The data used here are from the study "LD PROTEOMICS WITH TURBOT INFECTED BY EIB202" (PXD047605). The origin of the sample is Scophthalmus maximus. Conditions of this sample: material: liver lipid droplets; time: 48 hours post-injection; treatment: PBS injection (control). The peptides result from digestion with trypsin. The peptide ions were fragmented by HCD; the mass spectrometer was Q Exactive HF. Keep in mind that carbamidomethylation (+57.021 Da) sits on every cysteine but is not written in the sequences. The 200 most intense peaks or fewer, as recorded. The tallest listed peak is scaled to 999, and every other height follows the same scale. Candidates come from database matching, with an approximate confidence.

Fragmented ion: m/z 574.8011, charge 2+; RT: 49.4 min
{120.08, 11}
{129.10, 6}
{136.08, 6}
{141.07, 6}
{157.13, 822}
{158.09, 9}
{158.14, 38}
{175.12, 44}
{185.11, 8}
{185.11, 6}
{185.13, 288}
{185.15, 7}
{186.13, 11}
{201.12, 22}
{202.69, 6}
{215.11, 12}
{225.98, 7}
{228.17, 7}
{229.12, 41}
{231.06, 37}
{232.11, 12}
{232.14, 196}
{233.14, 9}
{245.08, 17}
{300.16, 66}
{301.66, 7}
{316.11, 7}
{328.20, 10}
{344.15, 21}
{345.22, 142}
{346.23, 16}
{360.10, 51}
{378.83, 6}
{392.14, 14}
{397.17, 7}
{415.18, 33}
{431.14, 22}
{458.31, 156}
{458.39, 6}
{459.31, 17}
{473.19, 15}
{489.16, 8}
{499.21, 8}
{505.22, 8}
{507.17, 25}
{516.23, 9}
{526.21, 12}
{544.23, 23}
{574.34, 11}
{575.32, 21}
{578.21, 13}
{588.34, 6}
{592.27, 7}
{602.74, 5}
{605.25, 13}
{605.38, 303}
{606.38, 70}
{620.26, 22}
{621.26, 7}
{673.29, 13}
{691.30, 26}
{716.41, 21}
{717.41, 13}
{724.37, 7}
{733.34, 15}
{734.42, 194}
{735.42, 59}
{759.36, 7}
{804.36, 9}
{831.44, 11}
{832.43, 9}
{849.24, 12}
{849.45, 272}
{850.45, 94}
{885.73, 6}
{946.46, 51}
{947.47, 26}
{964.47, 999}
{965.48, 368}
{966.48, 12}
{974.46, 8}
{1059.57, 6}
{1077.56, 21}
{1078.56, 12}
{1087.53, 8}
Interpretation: ALDDEFLIGR
Estimated confidence: 99%
Modified residues: none
Calculated mass: 1147.5873 Da
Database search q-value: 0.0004
Observed mass: 1147.588 Da
Termini: one end was not made by the enzyme
Order not shown by the fragments: none
Identified fragments: 964.47 y8+, 157.13 a2+, 965.48 y8+ M+1, 605.38 y5+, 185.13 b2+, 849.45 y7+, 232.14 y2+, 734.42 y6+, 458.31 y4+, 345.22 y3+, 850.45 y7+ M+1, 606.38 y5+ M+1, 300.16 b3+, 735.42 y6+ M+1, 360.10 internal DDE, 946.46 y8-H2O+, 175.12 y1+, 229.12 internal LD, 158.14 a2+ M+1, 231.06 internal DD, 415.18 b4+, 947.47 y8-H2O+ M+1, 691.30 b6+, 507.17 internal DDEF, 544.23 b5+, 201.12 internal LD-CO, 716.41 y6-H2O+, 344.15 internal LDD, 1077.56 y9+, 459.31 y4+ M+1, 245.08 internal DE, 346.23 y3+ M+1, 473.19 internal LDDE, 392.14 internal DEF, 526.21 b5-H2O+, 1078.56 y9+ M+1, 215.11 y2-NH3+, 966.48 y8+ M+2, 186.13 b2+ M+1, 120.08 imm(F), 831.44 y7-H2O+, 328.20 y3-NH3+, 832.43 y7-NH3+, 158.09 y1-NH3+, 233.14 y2+ M+1, 516.23 a5+, 397.17 b4-H2O+